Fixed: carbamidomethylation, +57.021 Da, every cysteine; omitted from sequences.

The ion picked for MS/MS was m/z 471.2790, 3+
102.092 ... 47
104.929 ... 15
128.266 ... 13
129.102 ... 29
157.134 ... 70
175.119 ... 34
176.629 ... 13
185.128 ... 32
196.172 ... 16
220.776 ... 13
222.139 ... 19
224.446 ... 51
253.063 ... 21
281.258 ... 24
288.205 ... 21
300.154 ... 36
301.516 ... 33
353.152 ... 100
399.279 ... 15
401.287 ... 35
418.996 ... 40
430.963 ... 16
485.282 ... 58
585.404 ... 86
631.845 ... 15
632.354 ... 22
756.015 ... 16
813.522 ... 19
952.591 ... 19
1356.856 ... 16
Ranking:
  ALDAIDEVIALIR: 99%
Mass error: +4.9 ppm | Bond coverage: 7 of 12 | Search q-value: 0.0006
Marked peaks: 585.404 y5, 157.134 a2, 300.154 b3, 401.287 y3, 175.119 y1, 185.128 b2, 288.205 y2, 813.522 y7

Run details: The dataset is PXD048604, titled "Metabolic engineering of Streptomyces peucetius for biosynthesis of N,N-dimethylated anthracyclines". Material from Streptomyces peucetius subsp. caesius was analysed. Enzyme used for proteolysis: trypsin. Data were collected with HCD fragmentation on Q Exactive HF.